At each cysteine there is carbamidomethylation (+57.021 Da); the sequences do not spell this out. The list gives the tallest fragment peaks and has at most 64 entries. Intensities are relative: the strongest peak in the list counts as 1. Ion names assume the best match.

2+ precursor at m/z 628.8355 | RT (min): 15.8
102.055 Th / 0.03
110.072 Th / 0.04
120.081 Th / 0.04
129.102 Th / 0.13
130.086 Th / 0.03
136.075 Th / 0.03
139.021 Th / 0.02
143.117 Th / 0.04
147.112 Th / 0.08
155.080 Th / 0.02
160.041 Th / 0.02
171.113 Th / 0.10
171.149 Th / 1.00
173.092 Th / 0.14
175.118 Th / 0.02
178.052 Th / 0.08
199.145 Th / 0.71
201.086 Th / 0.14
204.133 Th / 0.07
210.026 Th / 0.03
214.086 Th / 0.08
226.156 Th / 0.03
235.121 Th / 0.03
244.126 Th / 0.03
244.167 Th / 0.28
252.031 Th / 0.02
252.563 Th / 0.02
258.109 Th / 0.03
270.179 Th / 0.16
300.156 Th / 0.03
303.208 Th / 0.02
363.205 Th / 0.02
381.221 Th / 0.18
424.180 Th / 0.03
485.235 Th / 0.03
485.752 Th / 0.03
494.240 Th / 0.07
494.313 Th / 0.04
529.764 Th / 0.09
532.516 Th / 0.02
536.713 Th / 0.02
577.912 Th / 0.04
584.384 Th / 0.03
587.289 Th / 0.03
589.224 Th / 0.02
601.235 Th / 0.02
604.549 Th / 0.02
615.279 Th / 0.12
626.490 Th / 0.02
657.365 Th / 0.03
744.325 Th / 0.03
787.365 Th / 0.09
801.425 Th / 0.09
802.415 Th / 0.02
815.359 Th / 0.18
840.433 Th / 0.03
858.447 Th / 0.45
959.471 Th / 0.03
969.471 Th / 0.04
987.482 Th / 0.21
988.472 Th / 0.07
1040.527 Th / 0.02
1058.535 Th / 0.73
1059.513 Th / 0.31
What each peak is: 102.055 immonium E, 110.072 immonium H, 129.102 y1-H2O, 130.086 y1-NH3, 136.075 immonium Y, 143.117 internal-VA-CO, 147.112 y1, 171.113 internal-VA, 171.149 a2, 173.092 internal-AE-CO, 199.145 b2, 201.086 internal-AE, 226.156 y2-H2O, 244.167 y2, 258.109 internal-AEG, 270.179 b3, 381.221 y3, 485.235 y9-H2O(2+), 494.240 y9(2+), 494.313 y4, 529.764 y10(2+), 657.365 y5, 801.425 y7, 840.433 y8-H2O, 858.447 y8, 969.471 y9-H2O, 987.482 y9, 1040.527 y10-H2O, 1058.535 y10
Call: VVAEGGSYLHPK, 99%
Molecular formula: C57H89N15O17; Calculated monoisotopic mass: 1255.6561 Da; Precursor mass error: +0.3 ppm; Bond coverage: 9 of 11; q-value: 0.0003; Protein's organism: Bacillus subtilis; Residues whose order the peaks leave open: G6-S7

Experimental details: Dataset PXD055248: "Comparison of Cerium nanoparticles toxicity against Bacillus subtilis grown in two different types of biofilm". This sample is of Bacillus subtilis origin. Digestion of the proteins employed trypsin. Mass spectrometer: Q Exactive.